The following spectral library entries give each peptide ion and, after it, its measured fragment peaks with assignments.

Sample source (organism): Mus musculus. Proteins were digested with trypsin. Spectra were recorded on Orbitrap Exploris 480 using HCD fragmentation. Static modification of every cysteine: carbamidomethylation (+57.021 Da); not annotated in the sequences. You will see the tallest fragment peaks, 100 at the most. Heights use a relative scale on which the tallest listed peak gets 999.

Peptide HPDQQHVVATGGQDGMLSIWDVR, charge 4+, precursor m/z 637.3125
110.071 366 imm H
120.081 446
129.102 303
130.066 91
130.086 125
132.080 67
136.075 528
143.117 78
147.113 312
157.133 68
159.091 143 imm W
169.133 147
173.128 191
175.119 270 y1
184.072 135
197.128 147
199.180 294
201.123 203
215.139 159
217.136 261
226.155 128
227.174 146
235.073 69
235.119 151 b2
243.133 76
244.165 999
245.130 172
246.122 106
260.195 71
274.122 99
274.187 708 y2
330.145 80
372.167 168 b6(2+)
372.663 66
383.158 163
389.214 99 y3
407.230 268
411.154 284
421.699 199 b7(2+)
456.245 182
464.260 90 int. QHVV
471.231 145 b8(2+)
503.271 84
506.750 195 b9(2+)
522.257 176
537.785 82
544.288 76
548.267 144 b10-H2O(2+)
552.278 184
553.273 78
557.273 111 b10(2+)
558.247 72
575.294 457 y4
576.777 167 b11-H2O(2+)
580.316 85
585.785 112 b11(2+)
606.259 71 b5
608.256 73
614.299 185 b12(2+)
619.270 69
620.256 96
622.808 152
632.319 99
665.366 173
666.353 81
678.326 113 b13(2+)
688.382 229 y5
689.372 72
703.354 191
704.341 73
727.331 95 b14-NH3(2+)
735.841 122 b14(2+)
736.333 95
743.318 103 b6
755.343 160 b15-H2O(2+)
764.350 506 b15(2+)
771.848 94
775.408 796 y6
783.368 90
816.440 134
828.428 124
830.415 76
831.464 99
842.394 132 b7
863.450 162
873.454 89
887.458 75
888.491 396 y7
926.539 126
927.516 680
932.507 202
941.447 125 b8
942.465 164
1002.495 104 y8-NH3
1012.474 71
1014.498 74
1030.436 72
1031.580 162
1062.544 79
1207.591 69
Certainty: 0.99

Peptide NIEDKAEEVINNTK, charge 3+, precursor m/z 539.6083
110.071 378
120.081 999
129.102 714 y1-H2O
130.086 309 y1-NH3
136.075 973
141.066 118
141.102 92
143.118 589
147.113 578 y1
155.118 120
157.097 64
157.133 145
159.076 769
161.081 114
171.112 269
173.128 112
175.118 92
183.113 203
185.092 85
185.164 166
187.071 579
193.097 147
200.139 600 a2
201.123 160
211.106 65 b2-NH3
213.160 65
215.138 130
217.133 91
218.150 90
226.119 68
228.134 363 b2
243.134 134
244.132 73
246.181 111
254.150 68
258.144 70
262.151 89
263.140 72
265.118 485
275.171 70
293.113 436
300.155 116
307.144 290
317.218 100
362.202 100 y3
371.175 126
392.185 77
415.202 65
418.272 118
419.270 180
422.240 89
426.193 68
459.225 99
476.246 202 y4
490.585 64
512.249 106
513.253 112
517.280 840
530.258 99
531.285 79
537.266 105
547.310 115
548.311 207
549.314 262
577.267 71
589.333 215 y5
616.351 131
654.848 97
660.397 79
661.396 208
662.399 304
666.307 215
679.351 103
686.343 84 y12-H2O(2+)
686.846 132 y12-H2O(2+)+i
687.379 180
688.399 123 y6
757.379 90
758.408 86
759.420 130
760.422 142
774.435 72
775.440 275
776.440 525
777.452 592
786.453 235
787.441 76
795.350 338
817.443 96 y7
821.377 66
864.435 93
888.519 63
889.528 110
890.529 238
895.430 94
908.436 258
924.442 67
946.476 105 y8
972.538 73
1017.520 103 y9
Certainty: 0.99

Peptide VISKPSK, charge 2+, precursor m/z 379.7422
110.071 375
112.087 26
115.087 24
116.071 40
129.102 999 y1-H2O
130.086 161 y1-NH3
131.118 180
136.076 36
147.113 229 y1
155.118 33
158.093 34
166.060 26
169.134 44
171.113 19
175.119 192
183.113 32
185.092 22
185.165 508 a2
197.129 24
200.139 54
203.102 26
207.113 19
208.097 35
209.104 24
213.160 61 b2
216.135 65 y2-H2O
218.149 68
221.103 42
225.124 43
227.788 30
228.134 27
233.139 28
234.145 58 y2
239.115 19
242.149 43
248.114 39
249.098 139
251.150 62
258.146 32
259.641 39
266.124 65
271.177 23
272.124 43
272.171 23
273.134 155
280.166 32
288.132 33
295.176 23
301.129 243
313.188 115 y3-H2O
314.664 63
315.115 21
315.154 85
317.510 19
323.650 20
330.209 42 y6(2+)
331.147 20
331.197 649 y3
335.698 30
344.168 28
344.212 55
345.224 130
351.114 21
352.108 61
354.152 70
355.053 27
359.242 64
361.195 70
362.190 29
362.693 45
372.166 70
373.064 22
402.708 19
412.160 84
429.190 46
459.292 48 y4
475.760 20
482.207 22
482.285 28
483.196 36
488.281 93
498.265 36
500.273 37
507.236 23
518.272 212
528.317 41 y5-H2O
542.289 23
546.324 448 y5
559.319 540
559.429 27
561.291 28
583.318 23
611.309 30
612.323 24
628.320 91
629.305 180
630.320 21
646.329 85
659.406 206 y6
660.382 80
Certainty: 0.99